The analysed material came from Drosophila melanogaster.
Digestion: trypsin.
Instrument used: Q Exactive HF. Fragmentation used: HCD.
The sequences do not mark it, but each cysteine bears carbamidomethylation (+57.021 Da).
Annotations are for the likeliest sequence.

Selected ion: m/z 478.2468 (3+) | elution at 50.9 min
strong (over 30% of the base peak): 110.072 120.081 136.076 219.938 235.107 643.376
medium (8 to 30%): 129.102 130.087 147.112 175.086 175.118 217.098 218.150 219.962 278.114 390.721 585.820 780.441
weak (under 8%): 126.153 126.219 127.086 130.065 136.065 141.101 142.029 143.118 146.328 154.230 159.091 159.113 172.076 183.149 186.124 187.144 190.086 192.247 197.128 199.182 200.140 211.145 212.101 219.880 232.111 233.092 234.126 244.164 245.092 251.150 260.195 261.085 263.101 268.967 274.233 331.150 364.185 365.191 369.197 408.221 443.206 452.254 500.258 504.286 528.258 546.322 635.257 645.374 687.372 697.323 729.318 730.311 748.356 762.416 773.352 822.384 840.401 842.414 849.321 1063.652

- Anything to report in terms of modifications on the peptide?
  No, none.

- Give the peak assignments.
  147.112  y1
218.150  y2
546.322  y5
643.376  y6
780.441  y7
390.721  y7++
504.286  y9++
585.820  y10++
263.101  b2
129.102  y1-H2O
130.087  y1-NH3
200.140  y2-H2O
762.416  y7-H2O
245.092  b2-H2O
235.107  a2
212.101  PN internal
251.150  IH internal
278.114  YN internal
365.191  NIH internal
528.258  YNIH internal
110.072  immonium H
120.081  immonium F
136.076  immonium Y

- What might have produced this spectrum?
    DFYNIHPNTLAK, probability 99%

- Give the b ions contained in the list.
  b2.